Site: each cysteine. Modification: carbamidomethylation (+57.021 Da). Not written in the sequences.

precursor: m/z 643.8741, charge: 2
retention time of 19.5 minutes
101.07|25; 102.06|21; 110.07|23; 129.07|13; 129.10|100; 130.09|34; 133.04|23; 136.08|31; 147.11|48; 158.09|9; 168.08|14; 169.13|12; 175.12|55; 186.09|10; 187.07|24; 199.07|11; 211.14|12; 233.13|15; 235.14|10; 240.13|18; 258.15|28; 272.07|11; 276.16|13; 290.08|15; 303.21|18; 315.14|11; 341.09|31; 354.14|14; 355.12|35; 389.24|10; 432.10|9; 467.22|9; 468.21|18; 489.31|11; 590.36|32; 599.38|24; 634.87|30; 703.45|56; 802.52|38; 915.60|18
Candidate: QGGELVITSVKR
Estimated confidence: confident, 99%
Monoisotopic mass: 1285.7354 Da; Mass error: -1.4 ppm; Share of listed intensity explained: 47%; Bonds covered: 8 of 11; From protein: Secreted frizzled-related protein 2 (SFRP2, Q96HF1); Position in protein: 264-275; Species: Homo sapiens
Peak assignments: 101.07 is a1, 102.06 is imm(E), 158.09 is a2, 168.08 is b2-H2O, 175.12 is y1, 186.09 is b2, 187.07 is internal-GE, 303.21 is y2, 354.14 is b4-H2O, 355.12 is b4-NH3, 467.22 is b5-H2O, 468.21 is b5-NH3, 489.31 is y4, 590.36 is y5, 634.87 is p-H2O^2, 703.45 is y6, 802.52 is y7, 915.60 is y8

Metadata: Species: Homo sapiens. Conditions of this sample: material: lung tissue; clinical group: lung squamous cell carcinoma tumor; method: label-free LC-MS/MS, Q Exactive, basic reversed-phase fractionation; fraction: bRPLC fraction 12. Proteins were cut into peptides with trypsin. Spectra were acquired by HCD fragmentation.